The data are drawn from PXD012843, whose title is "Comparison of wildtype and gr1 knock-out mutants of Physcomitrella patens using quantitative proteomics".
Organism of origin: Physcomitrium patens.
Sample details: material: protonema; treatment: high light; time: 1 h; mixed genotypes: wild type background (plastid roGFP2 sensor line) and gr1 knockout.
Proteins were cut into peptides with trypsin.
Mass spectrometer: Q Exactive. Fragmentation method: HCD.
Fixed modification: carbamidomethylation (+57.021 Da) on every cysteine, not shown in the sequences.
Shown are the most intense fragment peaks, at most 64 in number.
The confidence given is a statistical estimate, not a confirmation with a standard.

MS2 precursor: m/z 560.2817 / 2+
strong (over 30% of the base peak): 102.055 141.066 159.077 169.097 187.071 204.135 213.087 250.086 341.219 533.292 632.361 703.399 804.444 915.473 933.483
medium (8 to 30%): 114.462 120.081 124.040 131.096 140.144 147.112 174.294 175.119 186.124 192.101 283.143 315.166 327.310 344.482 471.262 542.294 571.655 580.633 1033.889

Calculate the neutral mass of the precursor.
1118.549 Da [(m/z − 1.00728) × 2].

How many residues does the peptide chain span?
11 residues long.

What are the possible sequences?
GEETAVSLEGK
Confidence: 99%
Other possibilities: -

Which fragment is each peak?
a2 (159.077); y8 (804.444); b2 (187.071); y5 (533.292); y6 (632.361); y2 (204.135); Imm-E (102.055); y7 (703.399); y9 (933.483); y9-18 (915.473); y3-18 (315.166); y2-18 (186.124); y1 (147.112)

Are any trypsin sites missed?
The peptide contains none.

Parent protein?
protein disulfide-isomerase (LOC112281717, A0A2K1KP63), residues 297 to 307.

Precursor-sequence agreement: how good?
Calculated m/z: 560.2800; error: +3.0 ppm.

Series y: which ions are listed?
y1, y2, y5, y6, y7, y8 and y9.